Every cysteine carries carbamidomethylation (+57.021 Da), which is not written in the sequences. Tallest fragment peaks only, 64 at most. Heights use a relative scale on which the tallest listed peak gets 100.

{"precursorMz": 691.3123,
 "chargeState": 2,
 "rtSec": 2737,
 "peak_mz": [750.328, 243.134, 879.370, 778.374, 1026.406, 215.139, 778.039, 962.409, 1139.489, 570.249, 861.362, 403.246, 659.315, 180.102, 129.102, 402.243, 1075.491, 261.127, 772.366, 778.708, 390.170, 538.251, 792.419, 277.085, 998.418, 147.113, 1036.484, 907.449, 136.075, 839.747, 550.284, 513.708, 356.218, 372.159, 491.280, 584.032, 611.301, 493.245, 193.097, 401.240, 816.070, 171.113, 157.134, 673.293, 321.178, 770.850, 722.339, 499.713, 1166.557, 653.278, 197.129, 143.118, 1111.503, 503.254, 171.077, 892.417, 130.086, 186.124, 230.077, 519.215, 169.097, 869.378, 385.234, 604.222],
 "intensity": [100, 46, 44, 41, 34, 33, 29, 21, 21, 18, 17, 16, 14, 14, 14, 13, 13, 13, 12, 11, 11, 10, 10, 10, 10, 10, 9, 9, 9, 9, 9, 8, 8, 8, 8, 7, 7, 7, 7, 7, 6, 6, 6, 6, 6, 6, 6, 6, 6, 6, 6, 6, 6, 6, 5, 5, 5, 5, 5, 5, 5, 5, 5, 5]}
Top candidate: LEIM[Oxidation]EPCCSVK
ID confidence: 0.95
Modified residues: oxidation on M4
Theoretical neutral mass: 1380.6087 Da
Backbone bonds with an ion: 7 of 10
Interpreted peaks: {"y1+": 147.11, "y4+": 493.25, "y5+": 653.28, "y6+": 750.33, "y7+": 879.37, "y8+": 1026.41, "y8++": 513.71, "y9+": 1139.49, "y9++": 570.25, "b2+": 243.13, "b3+": 356.22, "b4+": 503.25, "y1-H2O+": 129.10, "y1-NH3+": 130.09, "y7-H2O+": 861.36, "y8-CH4SO+": 962.41, "y9-CH4SO+": 1075.49, "y9-CH4SO++": 538.25, "a2+": 215.14, "p-CH4SO++": 659.32, "internal-IM[Oxidation]": 261.13, "internal-M[Oxidation]E": 277.09, "internal-EIM[Oxidation]-H2O": 372.16, "internal-EIM[Oxidation]": 390.17, "internal-EIM[Oxidation]E": 519.22, "internal-PCCSV": 604.22}

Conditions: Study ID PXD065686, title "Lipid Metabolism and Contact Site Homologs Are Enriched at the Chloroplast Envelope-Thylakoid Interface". Organism of origin: Lathyrus oleraceus. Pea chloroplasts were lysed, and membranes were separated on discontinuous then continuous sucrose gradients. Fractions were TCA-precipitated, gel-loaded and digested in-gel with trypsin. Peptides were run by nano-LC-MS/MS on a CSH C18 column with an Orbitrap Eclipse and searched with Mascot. Proteins were cut into peptides with trypsin. Instrument for these spectra: Orbitrap Eclipse.